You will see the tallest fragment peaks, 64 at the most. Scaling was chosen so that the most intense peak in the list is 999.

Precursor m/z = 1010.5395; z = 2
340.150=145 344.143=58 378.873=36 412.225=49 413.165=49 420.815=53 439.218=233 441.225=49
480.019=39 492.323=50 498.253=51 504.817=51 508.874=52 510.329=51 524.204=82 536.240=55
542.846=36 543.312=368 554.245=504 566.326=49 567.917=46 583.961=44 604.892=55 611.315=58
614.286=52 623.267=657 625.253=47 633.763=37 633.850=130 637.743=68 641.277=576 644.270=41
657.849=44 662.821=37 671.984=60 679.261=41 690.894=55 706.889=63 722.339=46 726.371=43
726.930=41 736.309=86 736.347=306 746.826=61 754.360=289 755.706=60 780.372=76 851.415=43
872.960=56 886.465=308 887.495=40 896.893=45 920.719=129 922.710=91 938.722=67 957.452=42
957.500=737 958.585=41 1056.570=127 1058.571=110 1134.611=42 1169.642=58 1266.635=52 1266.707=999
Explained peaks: y5 543.312, y9 886.465, y10 +A 957.500, y11 +V 1056.570, y12 +I 1169.642, y13 +P 1266.707, y13^2 633.850, b3 +[-17.0265]-QVE 340.150, b4 +V 439.218, b5 +D 554.245, b6 +S 641.277, b7 +L 754.360, b8 +P 851.415, b11 +IVA 1134.611, b5-H2O 536.240, b6-H2O 623.267, b7-H2O 736.347, a7 726.371, int. EVD 344.143, int. PIVAGQ 566.326
Call: [-17.0265]-QVEVDSLPIVAGQSAPDIAK - 0.90
PTMs: cyclisation to pyroglutamate on the N-terminus | Explained intensity: 70% | Cleavages seen: 10 of 19 | Protein's organism: Caulobacter vibrioides

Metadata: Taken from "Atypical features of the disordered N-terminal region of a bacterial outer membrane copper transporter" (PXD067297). The sample originates from Caulobacter vibrioides NA1000. Sample details: strain: NA1000; medium: PYE. The proteins had been digested by trypsin. The mass spectrometer used for acquisition was timsTOF Pro.